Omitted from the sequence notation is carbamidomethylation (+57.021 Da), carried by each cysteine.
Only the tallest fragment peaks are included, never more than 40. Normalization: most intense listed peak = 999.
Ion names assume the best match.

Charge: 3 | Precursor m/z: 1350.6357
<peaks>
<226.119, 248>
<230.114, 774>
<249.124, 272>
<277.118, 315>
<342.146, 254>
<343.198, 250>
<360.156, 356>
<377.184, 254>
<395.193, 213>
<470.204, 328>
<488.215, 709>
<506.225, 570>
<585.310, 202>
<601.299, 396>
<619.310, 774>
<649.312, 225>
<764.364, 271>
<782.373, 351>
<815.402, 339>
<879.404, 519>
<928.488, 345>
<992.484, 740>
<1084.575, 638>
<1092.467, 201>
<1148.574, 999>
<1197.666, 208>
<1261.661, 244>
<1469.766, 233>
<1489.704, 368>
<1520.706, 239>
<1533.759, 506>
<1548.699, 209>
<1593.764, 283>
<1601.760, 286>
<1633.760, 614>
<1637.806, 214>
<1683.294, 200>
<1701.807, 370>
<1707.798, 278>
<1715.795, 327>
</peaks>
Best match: unknown
Observed mass: 4048.885 Da

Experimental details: The sample derives from Borreliella burgdorferi. Experimental condition: run type: fraction series; strain: B31-5A4; extract: total proteome, high pH reversed-phase fractionation; fraction: fraction 8.